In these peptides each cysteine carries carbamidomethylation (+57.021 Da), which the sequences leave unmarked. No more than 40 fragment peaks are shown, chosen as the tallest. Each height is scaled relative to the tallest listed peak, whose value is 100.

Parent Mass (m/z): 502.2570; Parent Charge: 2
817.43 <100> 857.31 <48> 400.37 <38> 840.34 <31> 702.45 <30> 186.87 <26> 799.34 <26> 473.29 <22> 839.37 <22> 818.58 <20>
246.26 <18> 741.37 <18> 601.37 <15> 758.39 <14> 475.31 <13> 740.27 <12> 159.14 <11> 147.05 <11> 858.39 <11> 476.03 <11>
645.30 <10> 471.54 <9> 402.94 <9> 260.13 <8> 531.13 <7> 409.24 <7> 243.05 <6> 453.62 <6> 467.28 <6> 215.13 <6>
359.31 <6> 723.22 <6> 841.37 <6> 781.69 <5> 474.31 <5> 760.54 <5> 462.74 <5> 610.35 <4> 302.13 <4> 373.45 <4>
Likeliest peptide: GEDTQNLVK
Conf.: 99%
Mods: none
Precursor error: +1.3 ppm
Matched intensity: 85%
Bond coverage: 7 of 8
Organism: Bacillus subtilis
Neutral mass: 1002.499 Da
What each peak is:
y1 147.05
y2 246.26
y3 359.31
y4 473.29
y5 601.37
y6 702.45
y7 817.43
y7^2+ 409.24
b2 186.87
b3 302.13
b4 402.94
b5 531.13
b6 645.30
b7 758.39
b8 857.31
y7-18 799.34
y7-18^2+ 400.37
b7-18 740.27
b7-17 741.37
b8-18 839.37
b8-17 840.34
a2 159.14
y4 isotope 474.31
y7 isotope 818.58
b8-17 isotope 841.37
b8 isotope 858.39

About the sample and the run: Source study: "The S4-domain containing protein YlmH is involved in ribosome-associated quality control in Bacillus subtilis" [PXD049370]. The sample was sourced from Bacillus subtilis subsp. subtilis str. 168. The sample: strain: 168; material: cells; medium: LB; extract: anti-FLAG affinity pull-down, in-gel tryptic digest. Protease used: trypsin. MS used: Q Exactive Plus. MS2 resolution: low (0.5 m/z tolerance).